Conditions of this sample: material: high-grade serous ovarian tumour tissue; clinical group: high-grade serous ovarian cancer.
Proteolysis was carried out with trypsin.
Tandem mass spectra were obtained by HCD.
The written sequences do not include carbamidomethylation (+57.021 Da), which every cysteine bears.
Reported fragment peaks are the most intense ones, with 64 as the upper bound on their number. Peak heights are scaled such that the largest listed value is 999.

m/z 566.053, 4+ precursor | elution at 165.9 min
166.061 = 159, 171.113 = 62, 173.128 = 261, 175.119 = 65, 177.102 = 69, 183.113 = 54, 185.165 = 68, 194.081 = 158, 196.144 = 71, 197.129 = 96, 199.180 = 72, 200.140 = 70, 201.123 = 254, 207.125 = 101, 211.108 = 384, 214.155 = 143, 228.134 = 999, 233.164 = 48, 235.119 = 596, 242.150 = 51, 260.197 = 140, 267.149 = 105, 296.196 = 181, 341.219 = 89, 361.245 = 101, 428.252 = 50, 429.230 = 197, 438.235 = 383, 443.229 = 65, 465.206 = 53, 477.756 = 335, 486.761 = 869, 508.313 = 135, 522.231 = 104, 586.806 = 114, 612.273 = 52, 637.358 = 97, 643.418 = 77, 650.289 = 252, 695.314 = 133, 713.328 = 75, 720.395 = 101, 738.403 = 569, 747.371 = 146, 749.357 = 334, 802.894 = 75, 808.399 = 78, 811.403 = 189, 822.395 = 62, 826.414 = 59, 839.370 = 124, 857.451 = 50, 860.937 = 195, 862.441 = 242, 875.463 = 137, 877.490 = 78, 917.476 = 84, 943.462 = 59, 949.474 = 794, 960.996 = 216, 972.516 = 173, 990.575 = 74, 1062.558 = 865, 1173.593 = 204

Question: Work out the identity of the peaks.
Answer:
* 260.197 = y2 +LK
* 361.245 = y3 +T
* 508.313 = y4 +F
* 637.358 = y5 +E
* 738.403 = y6 +T
* 875.463 = y7 +H
* 438.235 = y7++
* 972.516 = y8 +P
* 486.761 = y8++
* 747.371 = y12++
* 811.403 = y13++ +Q
* 860.937 = y14++ +V
* 917.476 = y15++ +L
* 960.996 = y16++ +S
* 228.134 = b2 +VQ
* 341.219 = b3 +I
* 428.252 = b4 +S
* 720.395 = y6-H2O
* 857.451 = y7-H2O
* 429.230 = y7-H2O++
* 477.756 = y8-H2O++
* 802.894 = y13-NH3++
* 211.108 = b2-NH3
* 200.140 = a2
* 173.128 = IS-CO internal
* 183.113 = IS-H2O internal
* 201.123 = IS internal
* 207.125 = PH-CO internal
* 214.155 = QI-CO internal
* 235.119 = PH internal
* 242.150 = QI internal
* 465.206 = PHTE internal
* 522.231 = YSRD internal
* 612.273 = PHTEF internal
* 713.328 = PHTEFT internal

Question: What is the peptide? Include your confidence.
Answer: VQISLVQYSRDPHTEFTLK
Certainty: high
Competing matches: none in contention